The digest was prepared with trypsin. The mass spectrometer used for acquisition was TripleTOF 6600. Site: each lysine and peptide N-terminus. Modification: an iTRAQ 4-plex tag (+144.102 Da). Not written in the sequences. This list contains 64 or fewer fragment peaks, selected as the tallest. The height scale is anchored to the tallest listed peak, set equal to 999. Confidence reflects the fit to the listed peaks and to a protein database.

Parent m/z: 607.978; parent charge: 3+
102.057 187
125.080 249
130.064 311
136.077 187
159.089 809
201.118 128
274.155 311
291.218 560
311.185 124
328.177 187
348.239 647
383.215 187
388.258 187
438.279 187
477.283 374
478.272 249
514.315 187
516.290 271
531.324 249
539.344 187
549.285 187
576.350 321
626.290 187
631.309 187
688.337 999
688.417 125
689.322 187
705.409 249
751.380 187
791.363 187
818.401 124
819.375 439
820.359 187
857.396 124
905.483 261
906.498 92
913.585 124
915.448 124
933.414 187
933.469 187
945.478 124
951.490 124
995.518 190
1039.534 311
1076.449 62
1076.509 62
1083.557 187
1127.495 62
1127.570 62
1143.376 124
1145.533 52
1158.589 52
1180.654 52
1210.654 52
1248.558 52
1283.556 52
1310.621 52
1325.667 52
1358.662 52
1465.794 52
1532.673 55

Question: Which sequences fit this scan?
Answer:
#1 EIENGMLWEVEGK [almost certain]

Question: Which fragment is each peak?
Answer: 102.057 (Imm-E), 159.089 (Imm-W), 274.155 (b1), 291.218 (y1), 348.239 (y2), 477.283 (y3), 516.290 (b3), 576.350 (y4), 705.409 (y5), 818.401 (b6)

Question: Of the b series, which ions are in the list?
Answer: b1, b3 and b6.